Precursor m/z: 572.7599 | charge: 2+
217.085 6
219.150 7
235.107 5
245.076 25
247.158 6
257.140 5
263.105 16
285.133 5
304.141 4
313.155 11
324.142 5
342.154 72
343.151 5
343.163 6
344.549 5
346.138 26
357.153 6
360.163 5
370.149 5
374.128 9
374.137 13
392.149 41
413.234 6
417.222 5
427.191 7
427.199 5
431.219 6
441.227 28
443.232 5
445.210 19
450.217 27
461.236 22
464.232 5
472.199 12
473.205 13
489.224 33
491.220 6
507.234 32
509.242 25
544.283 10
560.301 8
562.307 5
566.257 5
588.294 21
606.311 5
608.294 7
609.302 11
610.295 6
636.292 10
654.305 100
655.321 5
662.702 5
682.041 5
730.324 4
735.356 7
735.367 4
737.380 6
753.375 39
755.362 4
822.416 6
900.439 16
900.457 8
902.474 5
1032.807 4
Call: EDFVFGHFF
Posterior probability: 0.99
Formula: C58H69N11O14 | Theoretical neutral mass: 1143.5025 Da | Cleavages seen: 6 of 8 | Protein: Pre-B-cell leukemia transcription factor-interacting protein 1 (Pbxip1, Q3TVI8) | Protein positions: 681-689 | Taxon: Mus musculus | Order not shown by the fragments: E1-D2
Assigned peaks:
a_2	217.09
b_2	245.08
y_2	313.16
int FGH	342.15
b_3-H2O	374.14
b_3	392.15
int VFGH	441.23
y_3	450.22
b_4-H2O	473.21
y_4-H2O	489.22
b_4	491.22
y_4	507.23
int DFVF	509.24
y_5	654.31
y_6	753.38
y_7	900.44

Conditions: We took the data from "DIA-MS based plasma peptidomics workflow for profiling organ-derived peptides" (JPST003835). Derived from Mus musculus. The experiment did not involve protease digestion of the sample. Acquisition instrument: timsTOF HT.